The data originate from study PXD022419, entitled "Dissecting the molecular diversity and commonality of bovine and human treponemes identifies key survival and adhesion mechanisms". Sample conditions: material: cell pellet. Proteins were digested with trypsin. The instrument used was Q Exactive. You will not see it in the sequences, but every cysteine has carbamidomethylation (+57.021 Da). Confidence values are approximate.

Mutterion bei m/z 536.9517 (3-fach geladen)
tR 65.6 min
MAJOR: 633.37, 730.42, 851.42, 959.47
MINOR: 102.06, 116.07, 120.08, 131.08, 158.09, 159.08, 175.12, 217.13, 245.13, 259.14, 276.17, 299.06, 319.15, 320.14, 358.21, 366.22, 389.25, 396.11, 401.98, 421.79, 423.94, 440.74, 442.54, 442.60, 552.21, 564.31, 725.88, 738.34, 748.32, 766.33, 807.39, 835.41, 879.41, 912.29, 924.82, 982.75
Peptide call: ASENQLTLPPFLTR, carrying a sodium ion in place of a proton (+21.982 Da) at an undetermined site (90%)
From protein: Uncharacterized protein (HMPREF9195_01225, A0AA87TEY5)
Measured neutral mass: 1607.833 Da
Annotation: 633.37 [y5] | 730.42 [y6] | 851.42 [a8] | 389.25 [y3] | 766.33 [b7] | 175.12 [y1] | 245.13 [internal PF] | 217.13 [internal PF-CO] | 738.34 [a7] | 120.08 [imm(F)] | 748.32 [b7-H2O] | 259.14 [y2-NH3] | 879.41 [b8] | 276.17 [y2] | 158.09 [y1-NH3] | 725.88 [y12++] | 358.21 [internal PFL] | 159.08 [b2] | 552.21 [b5] | 131.08 [a2]